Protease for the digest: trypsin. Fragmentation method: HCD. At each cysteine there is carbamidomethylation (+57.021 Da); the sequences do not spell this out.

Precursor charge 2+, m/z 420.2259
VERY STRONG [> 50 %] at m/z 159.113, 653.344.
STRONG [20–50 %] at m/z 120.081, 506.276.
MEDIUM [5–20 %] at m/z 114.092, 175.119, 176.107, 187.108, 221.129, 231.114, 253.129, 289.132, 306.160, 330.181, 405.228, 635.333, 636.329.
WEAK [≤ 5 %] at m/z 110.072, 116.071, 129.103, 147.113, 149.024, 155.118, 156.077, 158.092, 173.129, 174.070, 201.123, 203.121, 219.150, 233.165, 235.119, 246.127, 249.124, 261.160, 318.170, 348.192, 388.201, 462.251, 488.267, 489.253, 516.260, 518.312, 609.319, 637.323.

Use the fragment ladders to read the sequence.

Precursor record: m/z 420.2259 | charge 2+ | neutral mass 838.437 Da.

y series, read from the C-terminus, beginning at water plus a proton (19.018):
y1 175.119: +156.101 = R
y2 306.160: +131.041 = M
y3 405.228: +99.068 = V
y4 506.276: +101.048 = T
y5 653.344: +147.068 = F
Gap from the last y ion to MH+: 186.10 = a gap that may be S + V (this step gives no order)

The steps fix (186.10 Da)FTVMR, where a mass stands for residues that they leave open.

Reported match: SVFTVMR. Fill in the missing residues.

- SV: calculated 186.100, observed 186.10
Total: 838.437 Da calculated, 838.437 Da from the precursor.

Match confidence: very high, 99%
Peak annotations: 175.119 is y1; 306.160 is y2; 405.228 is y3; 506.276 is y4; 653.344 is y5; 187.108 is b2; 158.092 is y1-NH3; 289.132 is y2-NH3; 388.201 is y3-NH3; 488.267 is y4-H2O; 489.253 is y4-NH3; 635.333 is y5-H2O; 318.170 is y5-H2O²⁺; 159.113 is a2; 173.129 is int TV-CO; 201.123 is int TV; 221.129 is int FT-CO; 231.114 is int FT-H2O; 249.124 is int FT; 330.181 is int VFT-H2O; 348.192 is int VFT; 120.081 is F immonium